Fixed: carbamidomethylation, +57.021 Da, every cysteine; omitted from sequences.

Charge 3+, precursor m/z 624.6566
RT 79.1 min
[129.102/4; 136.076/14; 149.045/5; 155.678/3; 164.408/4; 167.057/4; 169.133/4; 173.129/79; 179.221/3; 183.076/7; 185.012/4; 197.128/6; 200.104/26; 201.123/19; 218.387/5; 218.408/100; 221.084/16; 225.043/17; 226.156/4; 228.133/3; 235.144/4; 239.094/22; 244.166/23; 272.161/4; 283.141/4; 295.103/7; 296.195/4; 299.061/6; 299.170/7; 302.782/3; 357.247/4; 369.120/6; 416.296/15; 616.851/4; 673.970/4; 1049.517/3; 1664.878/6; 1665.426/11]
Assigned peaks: y2 +PK 244.166, y3 +L 357.247, b2 +SI 201.123, b3 +A 272.161, y1-H2O 129.102, y2-H2O 226.156, a2 173.129, int(AQV) 299.170, imm Y 136.076
Best candidate: SIAQVYFQFMHYLPK
Est. probability: 0.90
Calculated monoisotopic mass: 1870.9440 Da | Mass error: +2.1 ppm | Explained intensity: 34% | Bonds covered: 4 of 14 | Protein match: Larval serum protein 1 beta chain (Lsp1beta, P11996) | Position in protein: 491-505 | Protein's organism: Drosophila melanogaster | Neutral mass: 1870.948 Da | Stretches of unproven order: S1-I2, Q4-Y12, P14-K15

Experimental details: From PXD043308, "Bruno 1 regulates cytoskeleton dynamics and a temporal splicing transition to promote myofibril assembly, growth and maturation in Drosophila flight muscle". This one is from Drosophila melanogaster. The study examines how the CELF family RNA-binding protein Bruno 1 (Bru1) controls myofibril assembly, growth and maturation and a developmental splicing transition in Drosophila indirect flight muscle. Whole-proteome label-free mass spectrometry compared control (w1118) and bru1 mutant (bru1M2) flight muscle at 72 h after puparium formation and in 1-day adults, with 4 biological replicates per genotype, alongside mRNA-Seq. Proteins were cut into peptides with trypsin. Recorded with HCD fragmentation (instrument: Q Exactive HF).